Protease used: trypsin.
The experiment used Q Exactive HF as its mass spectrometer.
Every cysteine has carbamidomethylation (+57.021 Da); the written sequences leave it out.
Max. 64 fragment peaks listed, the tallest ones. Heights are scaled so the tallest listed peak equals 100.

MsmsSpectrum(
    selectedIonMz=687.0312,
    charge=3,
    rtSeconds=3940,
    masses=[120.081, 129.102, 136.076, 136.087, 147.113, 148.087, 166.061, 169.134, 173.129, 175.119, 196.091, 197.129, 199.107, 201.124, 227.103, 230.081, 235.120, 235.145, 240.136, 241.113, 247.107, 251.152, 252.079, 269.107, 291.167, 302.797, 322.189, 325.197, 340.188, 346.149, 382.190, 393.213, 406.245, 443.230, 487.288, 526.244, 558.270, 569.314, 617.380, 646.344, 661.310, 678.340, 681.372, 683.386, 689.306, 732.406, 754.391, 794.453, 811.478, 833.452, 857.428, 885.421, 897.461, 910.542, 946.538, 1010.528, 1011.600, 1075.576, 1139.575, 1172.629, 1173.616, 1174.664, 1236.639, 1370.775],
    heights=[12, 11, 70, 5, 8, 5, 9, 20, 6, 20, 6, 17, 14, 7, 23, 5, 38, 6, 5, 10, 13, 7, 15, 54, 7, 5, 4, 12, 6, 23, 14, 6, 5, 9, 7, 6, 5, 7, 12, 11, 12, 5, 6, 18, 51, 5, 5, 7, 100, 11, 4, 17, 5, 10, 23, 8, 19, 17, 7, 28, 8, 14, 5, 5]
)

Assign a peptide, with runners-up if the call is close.
#1 MHLSGYPVYTVPARPVSGK (confidence 99%)

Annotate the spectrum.
811.48 → y8
136.08 → immonium Y
269.11 → b2
689.31 → b6
169.13 → internal PV-CO
1011.60 → y10
197.13 → internal PV
885.42 → b8
382.19 → b3
1174.66 → y11
661.31 → a6
325.20 → internal PAR
129.10 → y1-H2O
910.54 → y9
241.11 → a2
147.11 → y1
291.17 → y3
251.15 → internal HL
794.45 → y8-NH3
201.12 → internal LS
487.29 → y5
526.24 → b5
173.13 → internal LS-CO
235.15 → y5-H2O++
406.25 → y8++
1370.78 → y13

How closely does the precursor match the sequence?
By calculation the m/z is 687.0313, which means an error of -0.1 ppm.